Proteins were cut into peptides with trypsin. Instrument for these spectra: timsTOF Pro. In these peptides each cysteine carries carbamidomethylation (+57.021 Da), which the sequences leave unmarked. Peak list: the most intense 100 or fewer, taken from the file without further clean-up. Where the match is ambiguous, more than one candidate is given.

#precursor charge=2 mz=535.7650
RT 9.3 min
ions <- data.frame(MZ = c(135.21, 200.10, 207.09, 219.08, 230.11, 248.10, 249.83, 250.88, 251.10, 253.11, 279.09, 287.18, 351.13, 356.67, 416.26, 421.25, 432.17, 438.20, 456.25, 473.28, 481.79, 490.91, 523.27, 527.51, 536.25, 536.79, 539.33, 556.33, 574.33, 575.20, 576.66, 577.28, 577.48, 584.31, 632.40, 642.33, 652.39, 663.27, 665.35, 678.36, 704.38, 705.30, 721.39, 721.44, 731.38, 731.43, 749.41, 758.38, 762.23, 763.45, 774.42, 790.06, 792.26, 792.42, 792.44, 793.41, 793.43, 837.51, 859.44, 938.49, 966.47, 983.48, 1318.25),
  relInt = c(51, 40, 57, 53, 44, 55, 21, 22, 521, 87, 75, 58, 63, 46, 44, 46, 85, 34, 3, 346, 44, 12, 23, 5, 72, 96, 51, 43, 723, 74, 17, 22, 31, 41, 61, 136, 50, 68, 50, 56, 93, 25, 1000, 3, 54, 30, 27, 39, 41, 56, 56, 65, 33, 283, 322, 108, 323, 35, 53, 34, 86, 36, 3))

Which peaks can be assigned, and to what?
y4 (416.26) | y5 +G (473.28) | y6 +T (574.33) | y7 +F (721.39) | y8 +A (792.44) | b2 +DY (279.09) | y5-NH3 (456.25) | y6-H2O (556.33) | y7-NH3 (704.38) | y8-H2O (774.42) | y9-NH3 (938.49) | a2 (251.10) | internal-TGA (230.11)

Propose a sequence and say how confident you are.
DYAFTGAIGR
Reliability: 0.99

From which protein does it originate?
Coiled-coil domain-containing protein 54 (Ccdc54, Q9DAL3), residues 294 to 303.